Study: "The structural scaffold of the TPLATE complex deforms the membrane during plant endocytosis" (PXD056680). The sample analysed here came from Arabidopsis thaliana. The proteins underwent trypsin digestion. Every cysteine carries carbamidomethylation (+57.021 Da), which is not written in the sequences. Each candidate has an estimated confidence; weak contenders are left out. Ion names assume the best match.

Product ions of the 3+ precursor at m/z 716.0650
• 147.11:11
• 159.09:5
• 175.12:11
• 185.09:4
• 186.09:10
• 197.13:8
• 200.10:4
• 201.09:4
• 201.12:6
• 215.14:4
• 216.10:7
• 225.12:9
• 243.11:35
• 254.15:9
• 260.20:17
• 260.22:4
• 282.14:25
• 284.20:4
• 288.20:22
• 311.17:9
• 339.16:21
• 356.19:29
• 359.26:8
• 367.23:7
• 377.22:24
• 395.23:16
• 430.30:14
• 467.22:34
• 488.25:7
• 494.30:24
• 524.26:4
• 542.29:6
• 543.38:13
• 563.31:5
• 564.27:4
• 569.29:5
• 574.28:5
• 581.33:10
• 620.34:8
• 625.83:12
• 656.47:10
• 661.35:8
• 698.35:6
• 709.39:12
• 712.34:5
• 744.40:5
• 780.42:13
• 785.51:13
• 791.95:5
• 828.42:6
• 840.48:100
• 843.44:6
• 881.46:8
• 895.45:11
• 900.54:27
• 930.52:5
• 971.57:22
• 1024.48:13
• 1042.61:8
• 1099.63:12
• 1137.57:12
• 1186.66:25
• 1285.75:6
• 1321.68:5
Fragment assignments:
147.11: y1 +K
260.20: y2 +L
359.26: y3 +V
430.30: y4 +A
543.38: y5 +L
656.47: y6 +I
785.51: y7 +E
900.54: y8 +D
971.57: y9 +A
1042.61: y10 +A
1099.63: y11 +G
1186.66: y12 +S
1285.75: y13 +V
791.95: y16++ +PSI
840.48: y17++ +P
225.12: b2 +(pyro)-QL
282.14: b3 +G
339.16: b4 +G
467.22: b5 +Q
564.27: b6 +P
843.44: b9-H2O
197.13: a2
254.15: a3
311.17: a4
185.09: PS internal
186.09: GQ internal
200.10: GAA internal
201.12: SI internal
216.10: SGA internal
243.11: GGQ internal
284.20: LAV internal
356.19: LGGQ internal
395.23: PPSI internal
494.30: PPSIV internal
581.33: PPSIVS internal
Match: (pyro)-QLGGQPPSIVSGAADEILAVLK, probability 99%
Modifications: cyclisation to pyroglutamate on the N-terminus | Chemical formula: C96H160N24O31 | Theoretical neutral mass: 2145.1681 Da | Precursor error: +2.3 ppm | Matched intensity: 70% | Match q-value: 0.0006